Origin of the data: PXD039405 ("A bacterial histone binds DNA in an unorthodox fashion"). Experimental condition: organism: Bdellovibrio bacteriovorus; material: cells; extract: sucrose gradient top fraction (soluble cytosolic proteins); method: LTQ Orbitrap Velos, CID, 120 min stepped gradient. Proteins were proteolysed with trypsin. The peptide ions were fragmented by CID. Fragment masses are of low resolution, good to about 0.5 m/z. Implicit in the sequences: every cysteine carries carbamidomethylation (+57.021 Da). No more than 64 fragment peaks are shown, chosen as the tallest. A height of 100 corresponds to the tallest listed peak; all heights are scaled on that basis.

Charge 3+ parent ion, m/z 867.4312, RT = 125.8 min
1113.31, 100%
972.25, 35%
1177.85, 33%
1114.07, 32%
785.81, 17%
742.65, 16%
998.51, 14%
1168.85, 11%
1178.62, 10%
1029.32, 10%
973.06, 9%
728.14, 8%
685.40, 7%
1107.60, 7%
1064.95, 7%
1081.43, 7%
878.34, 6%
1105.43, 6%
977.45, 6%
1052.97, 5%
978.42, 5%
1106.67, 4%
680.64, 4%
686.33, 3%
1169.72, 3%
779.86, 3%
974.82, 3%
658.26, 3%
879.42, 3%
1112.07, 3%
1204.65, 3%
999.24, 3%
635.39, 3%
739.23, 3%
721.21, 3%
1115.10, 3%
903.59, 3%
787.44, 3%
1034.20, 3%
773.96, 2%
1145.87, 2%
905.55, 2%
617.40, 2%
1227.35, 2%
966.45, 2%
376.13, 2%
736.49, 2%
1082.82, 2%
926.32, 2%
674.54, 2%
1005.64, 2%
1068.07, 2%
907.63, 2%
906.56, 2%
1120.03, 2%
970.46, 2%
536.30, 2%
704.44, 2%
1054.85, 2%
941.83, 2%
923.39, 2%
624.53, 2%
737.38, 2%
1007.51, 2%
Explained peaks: b3 376.13 | b6 658.26 | y12^2 728.14 | y19^3 742.65 | y13^2 or y20^3 785.81 | y7 878.34 | y7+i 879.42 | y16^2 972.25 | y8 977.45 | y17^2 1029.32 | y19^2 1113.31 | y20-H2O^2 1168.85 | y20^2 1177.85
Best hit: FVEPANPYLDLHNLVEGCLM(ox)PR 0.99
Modifications: oxidation on M20
Formula: C116H178N30O34S2
Calculated mass: 2599.2563 Da
Error: +5.9 ppm
Bonds covered: 7 of 21
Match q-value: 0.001
Protein match: Phospholipase (B9G79_11260, A0A1Z3N9F4)
Observed mass: 2599.272 Da